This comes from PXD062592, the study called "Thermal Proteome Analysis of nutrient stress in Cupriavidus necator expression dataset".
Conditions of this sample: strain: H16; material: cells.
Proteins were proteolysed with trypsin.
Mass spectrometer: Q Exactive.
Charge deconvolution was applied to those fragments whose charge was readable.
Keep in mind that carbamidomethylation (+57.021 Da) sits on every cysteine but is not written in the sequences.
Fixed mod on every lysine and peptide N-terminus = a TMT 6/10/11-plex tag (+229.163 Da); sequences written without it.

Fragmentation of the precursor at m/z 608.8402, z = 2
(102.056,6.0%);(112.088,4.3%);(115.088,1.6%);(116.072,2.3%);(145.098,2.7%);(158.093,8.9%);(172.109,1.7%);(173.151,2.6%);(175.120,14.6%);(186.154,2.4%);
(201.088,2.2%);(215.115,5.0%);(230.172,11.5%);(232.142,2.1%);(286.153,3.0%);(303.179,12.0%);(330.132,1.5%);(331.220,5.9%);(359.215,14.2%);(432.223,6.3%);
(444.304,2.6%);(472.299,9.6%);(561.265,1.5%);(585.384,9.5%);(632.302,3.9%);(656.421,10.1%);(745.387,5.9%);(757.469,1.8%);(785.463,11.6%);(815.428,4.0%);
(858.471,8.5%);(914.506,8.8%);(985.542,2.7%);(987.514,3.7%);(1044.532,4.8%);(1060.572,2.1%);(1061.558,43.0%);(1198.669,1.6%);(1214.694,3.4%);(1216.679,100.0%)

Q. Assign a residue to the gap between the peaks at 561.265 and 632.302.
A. The spacing of 71.037 matches alanine (A), whose residue mass is 71.037.

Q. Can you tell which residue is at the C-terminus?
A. R (arginine).

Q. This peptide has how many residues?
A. Its length is 9 residues.

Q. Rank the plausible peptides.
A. EILAEEAGR, very strong

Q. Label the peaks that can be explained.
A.
prec+: 1216.68
y1+: 175.12
b1+: 359.22
y3+: 303.18
b5+: 785.46
intact tag: 230.17
b4+: 656.42
b2+: 472.30
b3+: 585.38
y1-NH3+: 158.09
b6+: 914.51
y8+: 858.47
y4+: 432.22
imm E: 102.06
y7+: 745.39
a1+: 331.22
y2-NH3+: 215.12
imm R-NH3: 112.09
y6+: 632.30
y3-NH3+: 286.15
b7+: 985.54
a2+: 444.30
int AE: 201.09
y2+: 232.14
a5+: 757.47
int AEE: 330.13
y5+: 561.27

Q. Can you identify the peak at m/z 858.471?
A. m/z 858.471: y8+, the last 8 residues (ILAEEAGR), charge 1+.

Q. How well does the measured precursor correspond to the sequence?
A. Using the theoretical m/z of 608.8404, one obtains an error of -0.3 ppm.

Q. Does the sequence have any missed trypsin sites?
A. Missed cleavages: none.

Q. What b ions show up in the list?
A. b1, b2, b3, b4, b5, b6 and b7.